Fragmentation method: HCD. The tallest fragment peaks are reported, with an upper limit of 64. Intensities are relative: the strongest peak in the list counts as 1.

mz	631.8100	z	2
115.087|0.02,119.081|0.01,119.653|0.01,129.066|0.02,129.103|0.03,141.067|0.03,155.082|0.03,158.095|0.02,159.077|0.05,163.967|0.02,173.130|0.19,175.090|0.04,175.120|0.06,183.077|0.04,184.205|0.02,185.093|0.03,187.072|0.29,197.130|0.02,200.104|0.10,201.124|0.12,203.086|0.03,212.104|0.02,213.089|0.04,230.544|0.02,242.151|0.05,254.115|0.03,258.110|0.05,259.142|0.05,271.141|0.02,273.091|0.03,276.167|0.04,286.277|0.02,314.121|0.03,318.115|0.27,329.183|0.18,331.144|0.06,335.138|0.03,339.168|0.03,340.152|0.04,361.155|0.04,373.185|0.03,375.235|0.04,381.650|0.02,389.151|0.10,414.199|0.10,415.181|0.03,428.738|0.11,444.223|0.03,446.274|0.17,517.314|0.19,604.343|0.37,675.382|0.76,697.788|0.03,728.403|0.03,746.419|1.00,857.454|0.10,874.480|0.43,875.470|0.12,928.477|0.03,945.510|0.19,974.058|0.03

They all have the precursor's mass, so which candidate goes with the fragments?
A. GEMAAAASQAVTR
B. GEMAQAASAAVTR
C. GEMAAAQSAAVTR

B, i.e. GEMAQAASAAVTR.

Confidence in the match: probable, 90%
Peak assignments:
mz,ion
158.095,y1-NH3
159.077,a2
173.130,VT-CO internal
175.090,MA-CO internal
175.120,y1
187.072,b2
200.104,AQ internal
201.124,VT internal
203.086,MA internal
242.151,AAV internal
259.142,y2-NH3
271.141,AQA internal
276.167,y2
318.115,b3
329.183,SAAV internal
331.144,MAQ internal
361.155,a4
375.235,y3
389.151,b4
428.738,y9-H2O^2
446.274,y4
517.314,y5
604.343,y6
675.382,y7
728.403,y8-H2O
746.419,y8
857.454,y9-NH3
874.480,y9
945.510,y10